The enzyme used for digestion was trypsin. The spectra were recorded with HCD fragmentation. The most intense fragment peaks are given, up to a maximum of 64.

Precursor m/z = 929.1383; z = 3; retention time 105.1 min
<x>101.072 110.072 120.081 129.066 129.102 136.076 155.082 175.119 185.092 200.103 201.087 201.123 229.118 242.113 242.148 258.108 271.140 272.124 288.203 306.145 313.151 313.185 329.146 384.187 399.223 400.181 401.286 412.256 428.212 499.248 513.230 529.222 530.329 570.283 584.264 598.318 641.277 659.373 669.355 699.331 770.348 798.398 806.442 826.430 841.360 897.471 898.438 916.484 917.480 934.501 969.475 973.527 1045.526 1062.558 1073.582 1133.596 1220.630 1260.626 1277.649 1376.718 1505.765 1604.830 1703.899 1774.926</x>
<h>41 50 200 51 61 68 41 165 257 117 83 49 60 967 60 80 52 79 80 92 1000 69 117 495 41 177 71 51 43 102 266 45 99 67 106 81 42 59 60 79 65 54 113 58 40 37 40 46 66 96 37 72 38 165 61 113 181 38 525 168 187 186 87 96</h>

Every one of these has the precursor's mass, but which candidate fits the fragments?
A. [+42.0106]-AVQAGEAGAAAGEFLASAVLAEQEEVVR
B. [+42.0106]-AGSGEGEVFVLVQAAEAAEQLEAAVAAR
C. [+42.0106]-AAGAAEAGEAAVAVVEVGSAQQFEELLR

C, which is [+42.0106]-AAGAAEAGEAAVAVVEVGSAQQFEELLR.

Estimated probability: 99%
Explained peaks: 313.151 [b4], 242.113 [b3], 1277.649 [y11], 384.187 [b5], 513.230 [b6], 185.092 [b2], 120.081 [F immonium], 1505.765 [y13], 1604.830 [y14], 1220.630 [y10], 1376.718 [y12], 175.119 [y1], 1062.558 [y8], 200.103 [int. AQ], 329.146 [int. GAAE], 806.442 [y6], 1133.596 [y9], 584.264 [b7], 530.329 [y4], 934.501 [y7], 1774.926 [y16], 1703.899 [y15], 201.087 [int. AE], 288.203 [y2], 258.108 [int. EAG], 272.124 [int. AAE], 401.286 [y3], 313.185 [int. AAVA], 917.480 [y7-NH3], 242.148 [int. AAV], 229.118 [int. VE], 659.373 [y5], 271.140 [int. AGAA], 129.066 [int. AG], 201.123 [int. VE-CO], 916.484 [y7-H2O], 101.072 [Q immonium], 399.223 [int. AVVE], 1045.526 [y8-NH3], 1260.626 [y11-NH3]